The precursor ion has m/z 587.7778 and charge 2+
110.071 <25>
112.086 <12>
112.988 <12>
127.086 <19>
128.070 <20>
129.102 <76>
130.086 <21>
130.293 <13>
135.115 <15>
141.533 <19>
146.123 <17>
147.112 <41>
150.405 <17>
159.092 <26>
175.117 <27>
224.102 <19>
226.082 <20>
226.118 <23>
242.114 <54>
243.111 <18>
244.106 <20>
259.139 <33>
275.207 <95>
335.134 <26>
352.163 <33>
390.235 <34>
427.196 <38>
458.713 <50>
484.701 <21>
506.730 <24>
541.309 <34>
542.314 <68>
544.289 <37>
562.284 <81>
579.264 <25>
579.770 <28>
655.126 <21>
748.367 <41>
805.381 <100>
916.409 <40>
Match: (fo)-VNQGWGDDKK
Reliability: 90%
Modified residues: formylation on the N-terminus | Taxon: Saccharomyces cerevisiae | Residues the ladder does not order: G6-D7
Ions assigned:
805.381  y_7
275.207  y_2
562.284  y_5
129.102  y_1-H2O
242.114  b_2
458.713  y_8-NH3++
748.367  y_6
147.112  y_1
916.409  y_8-NH3
427.196  b_4
390.235  y_3
352.163  b_3-H2O
579.770  precursor-NH3++ M+1
159.092  imm W
579.264  precursor-NH3++
130.086  y_1-NH3
244.106  int GW
128.070  b_1
224.102  b_2-H2O
243.111  int NQ

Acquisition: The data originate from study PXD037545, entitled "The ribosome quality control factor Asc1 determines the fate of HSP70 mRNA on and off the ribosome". The origin of the sample is Saccharomyces cerevisiae. The study asks how the ribosome quality control factor Asc1 controls the fate of HSP70 mRNA, and which proteins interact with Asc1. FLAG-tagged Asc1 was immunoprecipitated from yeast grown under heat shock or basal conditions and the co-purifying proteins were identified by LC-MS/MS. Only one heat-shock immunoprecipitation run is in this dataset. The sample: strain: BY4741; material: cell lysate; genotype: Asc1-3xFLAG tagged; treatment: heat shock 42°C; time: 1 h; medium: YPD; extract: anti-FLAG immunoprecipitation. Protein cleavage by trypsin. MS/MS acquired on Orbitrap Fusion.